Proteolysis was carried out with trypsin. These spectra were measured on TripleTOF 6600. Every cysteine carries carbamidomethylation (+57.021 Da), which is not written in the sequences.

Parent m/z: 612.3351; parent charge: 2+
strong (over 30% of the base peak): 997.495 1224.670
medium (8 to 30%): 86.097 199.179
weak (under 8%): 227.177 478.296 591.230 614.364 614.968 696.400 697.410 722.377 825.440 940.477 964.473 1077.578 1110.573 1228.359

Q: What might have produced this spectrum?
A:
1. LIGDEFAALFK (prob. 99%)

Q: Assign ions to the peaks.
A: 478.296 = y4; 696.400 = y6 +FA; 825.440 = y7 +E; 940.477 = y8 +D; 997.495 = y9 +G; 1110.573 = y10 +I; 227.177 = b2 +LI; 1077.578 = b10; 199.179 = a2; 86.097 = imm. L/I